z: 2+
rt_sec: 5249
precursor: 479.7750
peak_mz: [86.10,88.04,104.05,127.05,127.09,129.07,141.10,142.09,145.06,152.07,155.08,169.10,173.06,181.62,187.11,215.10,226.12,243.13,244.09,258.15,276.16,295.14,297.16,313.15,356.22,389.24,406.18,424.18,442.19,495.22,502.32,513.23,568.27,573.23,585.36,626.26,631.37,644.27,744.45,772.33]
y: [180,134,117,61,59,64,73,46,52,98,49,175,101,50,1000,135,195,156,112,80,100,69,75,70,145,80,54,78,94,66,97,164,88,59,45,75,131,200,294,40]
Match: DVLELIEK, 99%
Mass error: -2.9 ppm; Intensity explained: 51%; Bond coverage: 5 of 7; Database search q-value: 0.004; Residues whose order the peaks leave open: D1-V2, E7-K8
Marked peaks: {"276.16": "y2", "389.24": "y3", "502.32": "y4", "631.37": "y5", "744.45": "y6", "215.10": "b2", "258.15": "y2-H2O", "88.04": "a1", "187.11": "a2", "243.13": "internal LE", "356.22": "internal LEL", "86.10": "imm. L/I"}

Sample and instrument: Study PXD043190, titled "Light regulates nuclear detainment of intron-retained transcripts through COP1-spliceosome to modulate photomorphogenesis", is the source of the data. The biological source of the sample is Arabidopsis thaliana. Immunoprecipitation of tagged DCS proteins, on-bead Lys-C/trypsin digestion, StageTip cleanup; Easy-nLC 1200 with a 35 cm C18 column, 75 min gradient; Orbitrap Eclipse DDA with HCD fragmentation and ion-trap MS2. The sample: genotype: DCS2 overexpression (YFP tag); treatment: immunoprecipitation bait DCS2 (YFP tag). Protease used: trypsin. The spectra were recorded with HCD fragmentation.